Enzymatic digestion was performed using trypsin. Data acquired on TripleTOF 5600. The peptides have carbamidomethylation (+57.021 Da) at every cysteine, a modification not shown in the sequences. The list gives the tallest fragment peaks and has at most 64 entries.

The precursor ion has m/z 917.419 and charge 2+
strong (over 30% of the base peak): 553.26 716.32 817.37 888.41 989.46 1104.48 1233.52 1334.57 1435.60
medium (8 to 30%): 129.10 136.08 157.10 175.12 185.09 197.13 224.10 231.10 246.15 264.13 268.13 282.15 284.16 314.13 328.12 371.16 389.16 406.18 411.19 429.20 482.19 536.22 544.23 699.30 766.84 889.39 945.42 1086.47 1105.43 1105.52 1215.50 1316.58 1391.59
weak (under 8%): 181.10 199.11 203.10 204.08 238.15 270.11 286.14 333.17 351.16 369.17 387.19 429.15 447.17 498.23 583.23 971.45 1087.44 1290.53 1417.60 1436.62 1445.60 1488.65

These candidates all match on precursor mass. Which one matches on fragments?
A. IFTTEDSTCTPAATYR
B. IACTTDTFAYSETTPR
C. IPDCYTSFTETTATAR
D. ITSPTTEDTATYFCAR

Selected: D, ITSPTTEDTATYFCAR.

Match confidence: very strong
Identified fragments:
- y8, 989.46
- y9, 1104.48
- y11, 1334.57
- y10, 1233.52
- y6, 817.37
- y7, 888.41
- y12, 1435.60
- y5, 716.32
- y4, 553.26
- b2-18, 197.13
- y3, 406.18
- y3-17, 389.16
- internal TSP-18, 268.13
- y1, 175.12
- y10-18, 1215.50
- y13(2+), 766.84
- y2, 246.15
- internal TE, 231.10
- y9-17(2+), 544.23
- internal PTTE, 429.20
- y4-17, 536.22
- imm Y, 136.08
- y9-18, 1086.47
- y5-17, 699.30
- y11-18, 1316.58
- b3-18, 284.16
- internal TT, 203.10
- y9-17, 1087.44
- y12-18, 1417.60
- internal TSPT, 387.19
- internal TSP, 286.14
- internal PT, 199.11
- y8-18, 971.45